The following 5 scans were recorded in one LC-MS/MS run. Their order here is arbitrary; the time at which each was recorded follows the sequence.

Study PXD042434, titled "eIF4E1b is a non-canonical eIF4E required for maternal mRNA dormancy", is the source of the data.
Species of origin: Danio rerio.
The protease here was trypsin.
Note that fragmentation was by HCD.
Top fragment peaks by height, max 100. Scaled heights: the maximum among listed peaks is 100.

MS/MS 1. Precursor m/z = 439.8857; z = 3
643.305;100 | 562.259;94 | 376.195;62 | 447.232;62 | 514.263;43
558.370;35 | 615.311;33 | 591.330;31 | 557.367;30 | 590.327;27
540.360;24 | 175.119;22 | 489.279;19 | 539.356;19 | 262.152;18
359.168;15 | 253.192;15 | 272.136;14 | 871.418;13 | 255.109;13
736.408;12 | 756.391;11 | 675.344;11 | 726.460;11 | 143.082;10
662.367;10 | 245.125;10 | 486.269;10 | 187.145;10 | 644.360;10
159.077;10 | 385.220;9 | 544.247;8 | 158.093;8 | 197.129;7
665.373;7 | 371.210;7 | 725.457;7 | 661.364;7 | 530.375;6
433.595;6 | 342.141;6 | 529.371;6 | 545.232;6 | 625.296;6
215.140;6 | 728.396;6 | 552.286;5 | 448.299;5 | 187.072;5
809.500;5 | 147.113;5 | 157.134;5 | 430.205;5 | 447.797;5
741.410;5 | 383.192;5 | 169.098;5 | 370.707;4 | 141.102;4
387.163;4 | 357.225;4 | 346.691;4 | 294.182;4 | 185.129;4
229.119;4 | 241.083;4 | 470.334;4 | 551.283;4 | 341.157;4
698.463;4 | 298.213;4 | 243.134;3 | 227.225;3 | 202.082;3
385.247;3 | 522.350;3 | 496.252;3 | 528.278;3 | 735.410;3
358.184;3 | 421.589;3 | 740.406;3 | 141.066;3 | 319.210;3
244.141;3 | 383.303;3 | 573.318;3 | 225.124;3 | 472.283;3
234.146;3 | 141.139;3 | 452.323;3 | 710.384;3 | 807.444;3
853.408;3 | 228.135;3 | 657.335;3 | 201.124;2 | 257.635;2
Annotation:
y1-NH3 158.093
internal DA-CO 159.077
y1 175.119
internal DA 187.072
internal LD-CO 201.124
internal NS 202.082
internal LE-CO 215.140
internal LE-H2O 225.124
internal LD 229.119
internal LE 243.134
a2 244.141
y2-NH3 245.125
b2-NH3 255.109
b4++ 257.635
y2 262.152
b2 272.136
a3 357.225
y3-H2O 358.184
y3-NH3 359.168
y3 376.195
b3 385.220
y4-NH3 430.205
y4 447.232
a4 486.269
b4-H2O 496.252
b4 514.263
internal RLEE 528.278
y5-H2O 544.247
y5-NH3 545.232
y5 562.259
a5 615.311
b5-H2O 625.296
b5 643.305
y6-H2O 657.335
y6 675.344
a6 728.396
b6 756.391
b7-H2O 853.408
b7 871.418
Top candidate: DRLEELDANSR
Conf.: firm
Alternative assignments: nothing close
RT (min): 39.1

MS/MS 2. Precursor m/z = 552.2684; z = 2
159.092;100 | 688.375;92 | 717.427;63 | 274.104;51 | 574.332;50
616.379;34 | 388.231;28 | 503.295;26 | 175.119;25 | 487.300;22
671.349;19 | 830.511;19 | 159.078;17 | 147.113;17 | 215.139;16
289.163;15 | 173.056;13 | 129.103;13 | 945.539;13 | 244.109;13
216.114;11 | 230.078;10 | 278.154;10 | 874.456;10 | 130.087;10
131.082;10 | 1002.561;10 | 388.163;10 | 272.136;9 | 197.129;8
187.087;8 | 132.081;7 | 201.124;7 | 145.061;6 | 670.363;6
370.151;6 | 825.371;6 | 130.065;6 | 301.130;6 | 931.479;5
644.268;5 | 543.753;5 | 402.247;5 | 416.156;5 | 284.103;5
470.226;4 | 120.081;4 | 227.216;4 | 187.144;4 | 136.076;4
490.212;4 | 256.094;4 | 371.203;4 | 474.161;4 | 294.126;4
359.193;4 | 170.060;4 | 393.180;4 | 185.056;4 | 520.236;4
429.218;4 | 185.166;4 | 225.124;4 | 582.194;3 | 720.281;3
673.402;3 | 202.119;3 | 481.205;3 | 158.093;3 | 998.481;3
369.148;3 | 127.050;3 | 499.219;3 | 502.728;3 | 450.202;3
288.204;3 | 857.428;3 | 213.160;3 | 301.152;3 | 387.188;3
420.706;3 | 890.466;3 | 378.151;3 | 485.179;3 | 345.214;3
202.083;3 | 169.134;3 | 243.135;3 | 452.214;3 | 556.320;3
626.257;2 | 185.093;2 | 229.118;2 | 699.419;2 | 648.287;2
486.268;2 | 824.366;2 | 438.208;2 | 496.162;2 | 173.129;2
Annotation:
a2 145.061
y1-NH3 158.093
imm(W) 159.092
b2 173.056
y1 175.119
a3 202.083
internal GW-CO 216.114
b3 230.078
internal GW 244.109
y2-NH3 272.136
y2 289.163
internal WN 301.130
internal NSV 301.152
y3-NH3 371.203
a4 388.163
y3 388.231
b4 416.156
y7-NH3++ 429.218
y4 487.300
precursor-NH3++ 543.753
y5-H2O 556.320
y5 574.332
y6-H2O 670.363
y6-NH3 671.349
y6 688.375
y7-NH3 857.428
y7 874.456
y8 931.479
Top candidate: DGGWNSVVNR
Conf.: firm
Alternative assignments: nothing close
RT (min): 56.7

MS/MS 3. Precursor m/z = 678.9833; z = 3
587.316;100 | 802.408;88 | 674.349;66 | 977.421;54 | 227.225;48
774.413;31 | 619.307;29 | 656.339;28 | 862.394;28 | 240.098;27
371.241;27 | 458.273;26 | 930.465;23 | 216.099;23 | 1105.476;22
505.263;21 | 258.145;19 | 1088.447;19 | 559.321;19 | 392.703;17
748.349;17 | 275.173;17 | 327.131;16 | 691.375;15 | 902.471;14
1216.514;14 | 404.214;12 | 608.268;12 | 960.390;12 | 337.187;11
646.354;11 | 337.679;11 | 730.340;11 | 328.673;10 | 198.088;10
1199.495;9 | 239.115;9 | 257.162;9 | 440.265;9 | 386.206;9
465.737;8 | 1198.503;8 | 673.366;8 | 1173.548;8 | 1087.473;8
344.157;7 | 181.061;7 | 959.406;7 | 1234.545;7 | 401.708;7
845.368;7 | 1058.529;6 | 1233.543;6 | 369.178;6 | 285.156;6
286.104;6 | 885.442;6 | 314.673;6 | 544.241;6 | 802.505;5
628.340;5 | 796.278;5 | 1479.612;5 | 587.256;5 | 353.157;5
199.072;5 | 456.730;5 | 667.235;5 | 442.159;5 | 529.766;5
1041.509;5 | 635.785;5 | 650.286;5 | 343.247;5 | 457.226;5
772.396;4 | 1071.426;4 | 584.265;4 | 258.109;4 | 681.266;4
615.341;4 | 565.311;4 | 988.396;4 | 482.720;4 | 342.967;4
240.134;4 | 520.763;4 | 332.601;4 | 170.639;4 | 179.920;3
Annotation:
internal SQ-H2O 198.088
internal SQ 216.099
internal EQ-H2O 240.098
y2-H2O 257.162
internal EQ 258.109
y2-NH3 258.145
y2 275.173
b5-H2O++ 285.156
b6-H2O++ 328.673
b6++ 337.679
a3 343.247
internal SQQ 344.157
b3 371.241
y3-H2O 386.206
b7-H2O++ 392.703
b7++ 401.708
y3 404.214
b4-H2O 440.265
b8-H2O++ 456.730
b8-NH3++ 457.226
b4 458.273
b8++ 465.737
y4 505.263
b9-H2O++ 520.763
b9++ 529.766
y9-H2O++ 544.241
a5 559.321
b5 587.316
y10-H2O++ 608.268
y5 619.307
b11-NH3++ 635.785
a6 646.354
b6-H2O 656.339
b6 674.349
y6-H2O 730.340
y6 748.349
a7 774.413
b7 802.408
y7-NH3 845.368
y7 862.394
a8 902.471
b8 930.465
y8-H2O 959.406
y8-NH3 960.390
y8 977.421
b9-NH3 1041.509
b9 1058.529
y9-H2O 1087.473
y9-NH3 1088.447
y9 1105.476
b10 1173.548
y10-NH3 1216.514
y10 1233.543
y10 iso1 1234.545
Top candidate: RTLSESQQQDNENTEQK
Conf.: firm
Alternative assignments: nothing close
RT (min): 15.8

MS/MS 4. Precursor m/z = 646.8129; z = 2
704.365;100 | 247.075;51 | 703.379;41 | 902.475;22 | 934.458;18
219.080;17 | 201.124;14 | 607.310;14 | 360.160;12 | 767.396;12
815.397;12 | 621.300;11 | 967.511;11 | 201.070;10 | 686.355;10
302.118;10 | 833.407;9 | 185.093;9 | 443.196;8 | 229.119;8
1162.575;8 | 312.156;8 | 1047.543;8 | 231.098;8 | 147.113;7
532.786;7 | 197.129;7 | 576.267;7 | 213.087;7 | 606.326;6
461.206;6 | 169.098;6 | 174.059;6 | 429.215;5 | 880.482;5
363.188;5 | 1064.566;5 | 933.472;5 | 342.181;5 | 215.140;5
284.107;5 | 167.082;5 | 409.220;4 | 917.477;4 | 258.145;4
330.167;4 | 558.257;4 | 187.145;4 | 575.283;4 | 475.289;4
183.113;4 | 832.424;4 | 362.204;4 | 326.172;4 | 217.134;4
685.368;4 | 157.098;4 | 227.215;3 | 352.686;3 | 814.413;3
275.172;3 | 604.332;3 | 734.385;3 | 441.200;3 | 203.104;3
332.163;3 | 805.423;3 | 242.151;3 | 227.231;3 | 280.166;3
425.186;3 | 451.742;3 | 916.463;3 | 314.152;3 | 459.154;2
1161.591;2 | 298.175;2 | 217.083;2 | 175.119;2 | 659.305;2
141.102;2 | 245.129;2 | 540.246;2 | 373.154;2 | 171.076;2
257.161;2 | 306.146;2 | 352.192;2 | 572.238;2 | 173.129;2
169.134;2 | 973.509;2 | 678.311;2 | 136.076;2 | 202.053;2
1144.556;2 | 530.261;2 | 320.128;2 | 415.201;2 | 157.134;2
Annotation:
y1 147.113
a2 219.080
b2 247.075
y2-H2O 257.161
y2-NH3 258.145
y2 275.172
internal DLT-H2O 312.156
internal DLT 330.167
a3 332.163
internal PPF 342.181
y6++ 352.192
b3 360.160
y3 362.204
internal PPFS 429.215
b4-H2O 443.196
b4 461.206
b5-H2O 572.238
y5 606.326
y6-H2O 685.368
y6-NH3 686.355
y6 703.379
y7-H2O 814.413
y7-NH3 815.397
y7 832.424
y8 933.472
y10-NH3 1144.556
y10 1161.591
Top candidate: MDLTEPPFSQK
Conf.: firm
Alternative assignments: nothing close
RT (min): 73.0

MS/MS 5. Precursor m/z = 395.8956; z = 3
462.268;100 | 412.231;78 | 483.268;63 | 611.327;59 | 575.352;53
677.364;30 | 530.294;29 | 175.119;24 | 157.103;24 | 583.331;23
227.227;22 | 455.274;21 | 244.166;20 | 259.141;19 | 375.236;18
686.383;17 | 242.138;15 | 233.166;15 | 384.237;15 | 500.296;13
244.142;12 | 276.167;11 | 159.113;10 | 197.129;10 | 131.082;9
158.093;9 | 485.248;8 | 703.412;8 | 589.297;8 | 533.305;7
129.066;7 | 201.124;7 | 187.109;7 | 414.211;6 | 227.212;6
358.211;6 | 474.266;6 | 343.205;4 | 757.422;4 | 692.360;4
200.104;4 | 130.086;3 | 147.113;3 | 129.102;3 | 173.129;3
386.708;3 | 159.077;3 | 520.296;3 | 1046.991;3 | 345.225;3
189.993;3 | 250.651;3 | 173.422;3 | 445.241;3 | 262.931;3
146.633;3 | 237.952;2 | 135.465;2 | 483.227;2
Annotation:
y1-NH3 158.093
internal SV-CO 159.113
internal IS-CO 173.129
y1 175.119
internal SV 187.109
internal AQ 200.104
internal IS 201.124
b5++ 242.138
b2 244.142
y2-NH3 259.141
y2 276.167
y6-H2O++ 343.205
y3-NH3 358.211
y3 375.236
a4 384.237
b4 412.231
y4-NH3 445.241
a5 455.274
y4 462.268
b5 483.268
y5 575.352
a6 583.331
b6 611.327
y6-NH3 686.383
y6 703.412
y7-NH3 757.422
Top candidate: RSPAAQISVTR
Conf.: firm
Alternative assignments: nothing close
RT (min): 25.0